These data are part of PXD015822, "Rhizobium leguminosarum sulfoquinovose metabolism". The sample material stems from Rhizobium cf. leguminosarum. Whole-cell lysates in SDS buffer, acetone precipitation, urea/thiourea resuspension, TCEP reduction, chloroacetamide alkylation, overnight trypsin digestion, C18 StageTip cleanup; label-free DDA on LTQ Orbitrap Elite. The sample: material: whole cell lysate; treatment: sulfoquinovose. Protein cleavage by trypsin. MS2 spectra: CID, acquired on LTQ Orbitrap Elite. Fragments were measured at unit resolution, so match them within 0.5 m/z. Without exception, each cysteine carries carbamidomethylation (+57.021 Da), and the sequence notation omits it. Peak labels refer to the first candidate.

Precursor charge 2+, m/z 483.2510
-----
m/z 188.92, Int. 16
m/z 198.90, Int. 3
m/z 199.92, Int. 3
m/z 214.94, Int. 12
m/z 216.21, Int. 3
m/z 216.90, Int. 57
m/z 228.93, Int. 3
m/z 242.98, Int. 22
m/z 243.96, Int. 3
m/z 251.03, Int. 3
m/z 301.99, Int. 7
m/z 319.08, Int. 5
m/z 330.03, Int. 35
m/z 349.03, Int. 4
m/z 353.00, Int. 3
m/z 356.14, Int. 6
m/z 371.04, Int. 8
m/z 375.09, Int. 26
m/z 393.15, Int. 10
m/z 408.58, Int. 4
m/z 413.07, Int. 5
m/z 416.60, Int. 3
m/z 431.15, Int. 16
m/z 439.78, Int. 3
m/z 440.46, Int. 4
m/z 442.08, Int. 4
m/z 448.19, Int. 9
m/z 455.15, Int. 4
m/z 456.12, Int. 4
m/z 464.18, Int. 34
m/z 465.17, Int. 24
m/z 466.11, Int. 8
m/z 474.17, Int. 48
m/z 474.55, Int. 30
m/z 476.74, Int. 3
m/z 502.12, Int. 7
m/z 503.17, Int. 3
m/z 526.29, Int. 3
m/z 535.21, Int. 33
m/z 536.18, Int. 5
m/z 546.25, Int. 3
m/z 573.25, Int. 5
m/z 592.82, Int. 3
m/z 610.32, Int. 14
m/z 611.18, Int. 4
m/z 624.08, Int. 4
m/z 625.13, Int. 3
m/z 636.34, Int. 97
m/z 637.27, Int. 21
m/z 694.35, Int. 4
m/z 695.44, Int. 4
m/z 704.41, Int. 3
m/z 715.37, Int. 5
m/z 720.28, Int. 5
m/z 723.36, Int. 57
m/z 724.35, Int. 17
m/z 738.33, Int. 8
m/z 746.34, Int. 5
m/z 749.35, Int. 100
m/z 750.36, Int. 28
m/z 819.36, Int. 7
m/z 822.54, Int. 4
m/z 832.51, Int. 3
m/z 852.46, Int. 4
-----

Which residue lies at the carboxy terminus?
The residue is lysine (K).

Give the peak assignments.
188.92 → a(2)
216.90 → b(2)
330.03 → b(3)
375.09 → y(3)-H2O or y(7)++
393.15 → y(3)
413.07 → b(4)-H2O
431.15 → b(4)
464.18 → y(4)
474.17 → precursor-H2O++
502.12 → b(5)
503.17 → b(5) 13C
535.21 → y(5)
536.18 → y(5) 13C
573.25 → b(6)
636.34 → y(6)
637.27 → y(6) 13C
720.28 → b(7)
749.35 → y(7)
750.36 → y(7) 13C
819.36 → b(8)

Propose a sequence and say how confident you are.
1. SEITAAM[Oxidation]VK [almost certain, 99%]

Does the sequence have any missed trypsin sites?
Missed sites: 0.

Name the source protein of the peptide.
Elongation factor Ts (tsf, B5ZN84, Rhizobium leguminosarum), residues 2 to 10; the same sequence is also encoded elsewhere (other genes: 1).

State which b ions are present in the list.
b2, b3, b4, b5, b6, b7 and b8.

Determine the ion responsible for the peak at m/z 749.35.
m/z 749.35: y(7), the last 7 residues (ITAAMVK), charge 1+.